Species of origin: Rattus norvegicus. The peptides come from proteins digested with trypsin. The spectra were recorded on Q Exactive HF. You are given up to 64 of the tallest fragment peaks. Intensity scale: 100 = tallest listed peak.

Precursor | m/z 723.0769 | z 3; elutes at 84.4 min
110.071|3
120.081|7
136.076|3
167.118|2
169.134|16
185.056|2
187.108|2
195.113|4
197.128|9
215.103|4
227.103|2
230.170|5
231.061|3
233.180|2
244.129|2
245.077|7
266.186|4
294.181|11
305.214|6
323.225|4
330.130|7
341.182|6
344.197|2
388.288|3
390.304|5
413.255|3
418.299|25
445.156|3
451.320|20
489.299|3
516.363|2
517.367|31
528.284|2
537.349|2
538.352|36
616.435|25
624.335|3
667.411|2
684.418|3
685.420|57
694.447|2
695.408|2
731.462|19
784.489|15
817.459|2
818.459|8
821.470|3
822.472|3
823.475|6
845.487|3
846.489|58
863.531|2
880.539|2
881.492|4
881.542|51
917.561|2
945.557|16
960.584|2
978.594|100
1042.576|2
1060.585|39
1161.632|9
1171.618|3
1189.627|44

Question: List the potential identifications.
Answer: (tmtpro)-IVVDDVDEPPVFSK(tmtpro) 99%

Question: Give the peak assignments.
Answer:
120.081	immonium F
167.118	int. PP-CO
169.134	int. PV-CO
187.108	int. VD-CO
195.113	int. PP
197.128	int. PV
215.103	int. VD
227.103	int. EP
231.061	int. DD
245.077	int. DE
294.181	int. PPV
305.214	cleaved tag
330.130	int. VDD
344.197	int. PVF
390.304	a1
418.299	b1
445.156	int. DDVD
451.320	y1
517.367	b2
528.284	int. PPVFS
538.352	y2
616.435	b3
667.411	y3-H2O
685.420	y3
731.462	b4
784.489	y4
846.489	b5
863.531	y5-H2O
881.542	y5
917.561	a6
945.557	b6
960.584	y6-H2O
978.594	y6
1042.576	b7-H2O
1060.585	b7
1161.632	a8
1171.618	b8-H2O
1189.627	b8

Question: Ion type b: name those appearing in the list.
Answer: b1, b2, b3, b4, b5, b6, b7 and b8.

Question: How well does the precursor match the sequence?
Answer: The m/z should be 723.0763 in theory, so the error is +0.9 ppm.